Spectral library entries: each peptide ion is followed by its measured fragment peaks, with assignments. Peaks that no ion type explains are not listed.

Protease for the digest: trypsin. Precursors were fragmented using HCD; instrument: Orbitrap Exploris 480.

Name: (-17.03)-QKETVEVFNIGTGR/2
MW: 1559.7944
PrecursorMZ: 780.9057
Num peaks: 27
101.071 19 Q immonium
102.055 13 E immonium
120.081 9 F immonium
175.119 9 y1
240.134 24 b2
351.165 16 b3-H2O
369.177 22 b3
390.209 31 y4
452.216 10 b4-H2O
470.225 16 b4
503.294 10 y5
541.300 16 a5
551.282 16 b5-H2O
569.293 17 b5
617.338 27 y6
652.341 13 y12-H2O++
698.336 12 b6
764.405 66 y7
771.905 28 precursor-H2O++
797.409 9 b7
863.473 48 y8
992.516 100 y9
1091.582 30 y10
1192.633 23 y11
1303.665 19 y12-H2O
1304.643 17 y12-NH3
1321.672 11 y12
Assignment confidence: 99%

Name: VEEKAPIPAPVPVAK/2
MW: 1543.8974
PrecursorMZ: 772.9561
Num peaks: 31
129.102 29 y1-H2O
130.086 3 y1-NH3
147.113 10 y1
169.134 4 PV-CO internal
197.129 4 PV internal
201.123 8 a2
218.149 8 y2
229.118 16 b2
240.134 21 EK-H2O internal
258.144 11 EK internal
268.166 5 APV internal
329.182 8 EKA internal
358.160 11 b3
365.219 4 PAPV internal
414.270 32 y4
486.260 13 b4
529.297 7 a5
539.281 16 b5-H2O
557.293 49 b5
575.354 4 PIPAPV internal
594.381 6 y12++
610.392 13 y6
658.899 8 y13++
767.432 12 b7
778.482 45 y8
891.573 3 y9
935.522 5 b9
988.619 100 y10
1059.656 31 y11
1131.641 12 b11
1187.750 3 y12
Assignment confidence: 99%

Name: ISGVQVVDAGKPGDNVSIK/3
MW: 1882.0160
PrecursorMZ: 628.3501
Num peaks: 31
101.071 14 Q immonium
129.102 94 y1-H2O
130.086 15 y1-NH3
147.113 36 y1
171.149 15 VV-CO internal
173.128 47 a2
186.123 14 GK internal
199.146 13 VV internal
201.123 43 b2
228.134 19 VQ internal
240.134 29 b3-H2O
244.130 15 SGV internal
258.144 21 b3
285.155 21 GVQ internal
329.219 25 y3-H2O
372.189 23 SGVQ internal
543.303 12 y11++
600.814 23 y12++
650.349 37 y13++
699.883 31 y14++
754.906 14 y15-H2O++
755.403 33 y15-NH3++
763.913 45 y15++
829.441 100 y8
841.957 53 y17++
885.475 88 y18++
908.481 14 b10-H2O
1014.559 22 y10
1085.597 19 y11
1200.621 32 y12
1299.689 26 y13
Assignment confidence: 90%

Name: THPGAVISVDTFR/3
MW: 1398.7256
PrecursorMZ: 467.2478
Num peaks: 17
110.071 36 H immonium
120.081 39 F immonium
175.119 37 y1
226.118 16 PGA internal
239.114 35 b2
325.187 26 PGAV internal
423.234 35 y3
464.224 30 b5
535.299 13 a6
538.261 85 y4
563.293 82 b6
637.331 36 y5
676.373 17 b7
706.345 16 y6-H2O
724.362 100 y6
745.399 18 b8-H2O
837.442 12 y7
Assignment confidence: 99%

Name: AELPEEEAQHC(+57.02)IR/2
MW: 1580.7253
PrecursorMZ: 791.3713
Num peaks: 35
102.055 2 E immonium
110.071 2 H immonium
173.092 6 a2
175.119 7 y1
199.107 3 PE-CO internal
201.087 34 b2
227.102 6 PE internal
288.202 2 y2
314.171 5 b3
356.145 5 PEE internal
448.233 6 y3
485.187 3 PEEE internal
521.741 4 y8++
556.222 2 PEEEA internal
577.256 2 y9-H2O++
585.293 10 y4
586.266 4 y9++
625.784 4 y10-H2O++
626.279 6 y10-NH3++
634.788 100 y10++
682.324 1 y11-H2O++
682.822 2 y11-NH3++
684.282 2 PEEEAQ internal
691.330 27 y11++
713.351 7 y5
755.846 1 y12++
782.361 5 precursor-H2O++
782.850 8 precursor-NH3++
784.388 10 y6
913.431 9 y7
1042.473 11 y8
1171.516 8 y9
1251.545 2 y10-NH3
1268.569 47 y10
1381.659 3 y11
Assignment confidence: 99%